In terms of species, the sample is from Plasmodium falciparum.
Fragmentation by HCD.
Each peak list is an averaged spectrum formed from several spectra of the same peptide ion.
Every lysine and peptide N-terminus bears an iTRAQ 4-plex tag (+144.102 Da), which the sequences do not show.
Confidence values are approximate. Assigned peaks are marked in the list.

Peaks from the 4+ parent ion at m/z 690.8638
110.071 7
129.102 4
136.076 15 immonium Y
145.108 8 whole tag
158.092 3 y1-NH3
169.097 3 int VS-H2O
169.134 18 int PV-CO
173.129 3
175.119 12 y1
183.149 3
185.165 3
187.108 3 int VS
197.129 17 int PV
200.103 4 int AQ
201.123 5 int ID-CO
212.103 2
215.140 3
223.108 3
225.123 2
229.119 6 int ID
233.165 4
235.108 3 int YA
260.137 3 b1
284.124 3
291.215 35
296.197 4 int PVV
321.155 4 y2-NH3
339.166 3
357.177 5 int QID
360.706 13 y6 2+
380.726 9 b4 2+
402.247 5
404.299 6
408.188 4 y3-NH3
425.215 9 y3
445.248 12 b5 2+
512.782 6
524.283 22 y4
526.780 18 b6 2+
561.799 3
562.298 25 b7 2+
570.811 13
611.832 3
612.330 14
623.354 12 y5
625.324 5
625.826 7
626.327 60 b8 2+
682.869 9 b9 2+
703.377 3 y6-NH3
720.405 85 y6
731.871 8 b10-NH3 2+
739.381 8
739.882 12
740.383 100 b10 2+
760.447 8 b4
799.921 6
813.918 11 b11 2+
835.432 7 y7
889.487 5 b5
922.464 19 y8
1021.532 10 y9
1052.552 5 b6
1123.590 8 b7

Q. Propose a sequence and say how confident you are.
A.
1. DLKDEYAQIDFIVSDPVVSYR - near certain